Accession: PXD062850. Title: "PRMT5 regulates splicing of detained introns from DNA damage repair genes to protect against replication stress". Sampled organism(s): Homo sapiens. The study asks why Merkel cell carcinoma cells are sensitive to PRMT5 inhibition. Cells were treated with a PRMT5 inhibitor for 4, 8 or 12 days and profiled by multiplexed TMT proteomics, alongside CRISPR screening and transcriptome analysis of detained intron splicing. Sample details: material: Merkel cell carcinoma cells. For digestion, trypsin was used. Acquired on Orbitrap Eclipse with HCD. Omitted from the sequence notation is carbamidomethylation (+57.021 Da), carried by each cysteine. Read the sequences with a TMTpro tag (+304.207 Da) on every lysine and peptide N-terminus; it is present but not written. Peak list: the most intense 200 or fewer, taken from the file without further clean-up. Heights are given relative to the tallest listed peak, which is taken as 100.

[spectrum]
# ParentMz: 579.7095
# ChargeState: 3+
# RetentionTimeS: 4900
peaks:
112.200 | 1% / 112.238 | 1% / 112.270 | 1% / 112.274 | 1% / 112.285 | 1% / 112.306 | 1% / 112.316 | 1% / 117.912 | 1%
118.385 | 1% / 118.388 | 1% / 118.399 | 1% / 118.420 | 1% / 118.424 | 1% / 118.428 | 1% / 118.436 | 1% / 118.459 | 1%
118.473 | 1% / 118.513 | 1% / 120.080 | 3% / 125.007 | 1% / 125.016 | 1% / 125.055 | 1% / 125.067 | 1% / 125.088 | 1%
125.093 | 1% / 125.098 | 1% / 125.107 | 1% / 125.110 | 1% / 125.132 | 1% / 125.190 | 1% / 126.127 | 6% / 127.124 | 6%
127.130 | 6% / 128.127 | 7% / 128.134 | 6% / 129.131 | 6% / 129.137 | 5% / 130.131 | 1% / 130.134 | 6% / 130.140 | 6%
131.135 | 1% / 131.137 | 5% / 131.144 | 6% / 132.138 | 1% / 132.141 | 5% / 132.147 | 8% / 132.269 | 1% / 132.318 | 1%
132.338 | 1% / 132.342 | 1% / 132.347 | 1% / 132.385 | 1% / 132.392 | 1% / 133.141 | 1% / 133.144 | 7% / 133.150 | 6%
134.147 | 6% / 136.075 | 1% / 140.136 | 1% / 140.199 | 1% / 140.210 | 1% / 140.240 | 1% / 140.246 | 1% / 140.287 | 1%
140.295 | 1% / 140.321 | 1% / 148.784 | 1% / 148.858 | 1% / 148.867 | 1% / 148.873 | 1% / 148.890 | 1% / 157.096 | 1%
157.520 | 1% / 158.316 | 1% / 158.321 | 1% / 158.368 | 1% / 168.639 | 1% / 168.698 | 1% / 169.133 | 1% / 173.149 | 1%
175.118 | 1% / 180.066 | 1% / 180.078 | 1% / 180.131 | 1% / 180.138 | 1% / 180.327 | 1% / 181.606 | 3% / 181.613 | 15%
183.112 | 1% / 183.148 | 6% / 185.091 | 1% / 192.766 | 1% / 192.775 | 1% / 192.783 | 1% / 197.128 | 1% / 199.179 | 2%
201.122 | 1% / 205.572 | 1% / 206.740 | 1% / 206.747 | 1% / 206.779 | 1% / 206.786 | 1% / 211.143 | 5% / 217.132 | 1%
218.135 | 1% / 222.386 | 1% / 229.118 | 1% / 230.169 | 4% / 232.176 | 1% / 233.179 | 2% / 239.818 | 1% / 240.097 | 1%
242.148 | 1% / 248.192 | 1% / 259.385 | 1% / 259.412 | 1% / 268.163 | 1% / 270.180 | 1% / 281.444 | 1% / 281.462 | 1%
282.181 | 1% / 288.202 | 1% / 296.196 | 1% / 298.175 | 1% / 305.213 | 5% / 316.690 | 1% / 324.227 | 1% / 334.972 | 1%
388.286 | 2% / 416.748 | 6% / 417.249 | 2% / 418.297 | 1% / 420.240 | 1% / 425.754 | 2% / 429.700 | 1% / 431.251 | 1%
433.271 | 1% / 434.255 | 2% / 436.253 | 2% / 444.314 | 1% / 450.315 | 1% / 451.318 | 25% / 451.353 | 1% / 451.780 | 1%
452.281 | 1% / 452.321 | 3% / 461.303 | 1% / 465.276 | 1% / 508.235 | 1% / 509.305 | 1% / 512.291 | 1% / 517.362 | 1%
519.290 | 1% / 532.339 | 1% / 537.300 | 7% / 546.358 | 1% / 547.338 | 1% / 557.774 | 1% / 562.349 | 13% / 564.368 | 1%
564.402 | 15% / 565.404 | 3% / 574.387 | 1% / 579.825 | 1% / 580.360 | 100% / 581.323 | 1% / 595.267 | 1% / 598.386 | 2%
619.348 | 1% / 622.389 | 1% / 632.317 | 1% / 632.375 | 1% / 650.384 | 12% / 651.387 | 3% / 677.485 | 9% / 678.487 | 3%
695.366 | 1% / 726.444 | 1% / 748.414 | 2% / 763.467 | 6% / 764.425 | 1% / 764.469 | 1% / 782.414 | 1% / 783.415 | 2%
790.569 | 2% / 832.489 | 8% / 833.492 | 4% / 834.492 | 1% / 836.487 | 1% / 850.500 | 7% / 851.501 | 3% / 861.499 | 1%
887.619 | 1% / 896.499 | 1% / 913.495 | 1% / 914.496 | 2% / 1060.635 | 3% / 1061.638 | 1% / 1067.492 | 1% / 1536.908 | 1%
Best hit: MTLISPIILK (0.99)
Chemical formula: C69[13C]14H147N13[15N]4O19S; Monoisotopic mass: 1736.1131 Da; Protein: Lysine-specific demethylase 4B (KDM4B, O94953); Location: 243-252; Observed mass: 1736.107 Da; Order taken from the database: none
Identified fragments: 126.127 [reporter ion] | 127.124 [reporter ion] | 127.130 [reporter ion] | 128.127 [reporter ion] | 128.134 [reporter ion] | 129.131 [reporter ion] | 129.137 [reporter ion] | 130.131 [reporter ion] | 130.134 [reporter ion] | 130.140 [reporter ion] | 131.135 [reporter ion] | 131.137 [reporter ion] | 131.144 [reporter ion] | 132.138 [reporter ion] | 132.141 [reporter ion] | 132.147 [reporter ion] | 133.141 [reporter ion] | 133.144 [reporter ion] | 133.150 [reporter ion] | 134.147 [reporter ion] | 157.096 [int(SP-CO)] | 183.112 [int(IS-H2O)] | 183.148 [int(PI-CO)] | 185.091 [int(SP)] | 201.122 [int(IS)] | 211.143 [int(PI)] | 298.175 [int(ISP)] | 305.213 [whole tag] | 324.227 [int(PII)] | 436.253 [b1] | 444.314 [y5^2] | 451.318 [y1] | 509.305 [a2] | 519.290 [b2-H2O] | 537.300 [b2] | 564.402 [y2] | 565.404 [y2+i] | 622.389 [a3] | 632.375 [b3-H2O] | 650.384 [b3] | 651.387 [b3+i] | 677.485 [y3] | 678.487 [y3+i] | 763.467 [b4] | 764.469 [b4+i] | 790.569 [y4] | 832.489 [b5-H2O] | 833.492 [b5-H2O+i] | 834.492 [b5-H2O+2i] | 850.500 [b5] | 851.501 [b5+i] | 887.619 [y5] | 1060.635 [b7] | 1061.638 [b7+i]